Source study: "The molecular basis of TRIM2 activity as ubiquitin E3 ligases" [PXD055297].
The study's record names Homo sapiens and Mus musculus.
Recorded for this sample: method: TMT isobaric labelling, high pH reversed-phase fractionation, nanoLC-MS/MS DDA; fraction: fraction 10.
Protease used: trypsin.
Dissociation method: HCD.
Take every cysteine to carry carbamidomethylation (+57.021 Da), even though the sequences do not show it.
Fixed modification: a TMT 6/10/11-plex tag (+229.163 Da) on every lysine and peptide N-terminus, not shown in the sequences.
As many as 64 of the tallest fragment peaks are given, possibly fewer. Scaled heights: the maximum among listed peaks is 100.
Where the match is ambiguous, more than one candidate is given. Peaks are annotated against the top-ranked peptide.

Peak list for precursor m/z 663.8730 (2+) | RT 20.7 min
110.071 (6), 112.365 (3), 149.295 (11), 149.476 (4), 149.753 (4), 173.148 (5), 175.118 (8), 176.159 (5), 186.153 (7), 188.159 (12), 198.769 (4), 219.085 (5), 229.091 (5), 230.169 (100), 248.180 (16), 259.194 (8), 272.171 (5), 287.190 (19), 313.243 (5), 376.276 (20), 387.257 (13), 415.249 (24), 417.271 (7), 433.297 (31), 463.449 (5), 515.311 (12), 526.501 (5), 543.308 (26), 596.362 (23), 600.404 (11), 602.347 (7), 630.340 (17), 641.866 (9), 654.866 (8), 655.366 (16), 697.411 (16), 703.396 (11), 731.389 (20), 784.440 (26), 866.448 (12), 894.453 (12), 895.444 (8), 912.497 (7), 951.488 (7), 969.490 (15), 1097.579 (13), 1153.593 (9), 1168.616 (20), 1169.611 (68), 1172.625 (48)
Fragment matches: 230.169: tag ion | 433.297: y2 | 784.440: y5 | 543.308: b3 | 415.249: b2 | 596.362: y3 | 731.389: b5 | 376.276: y1 | 287.190: b1 | 630.340: b4 | 655.366: p-NH3^2+ | 697.411: y4 | 387.257: a2 | 515.311: a3 | 894.453: b6 | 703.396: a5 | 259.194: a1 | 654.866: p-H2O^2+ | 912.497: y6 | 602.347: a4
Putative peptide: GQQSTYGK
Match confidence: high
PTMs: only the fixed ones
Monoisotopic mass: 1325.7345 Da
Error: -2.3 ppm
Bond coverage: 7 of 7
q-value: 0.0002
Measured neutral mass: 1325.731 Da
Residues whose order the peaks leave open: none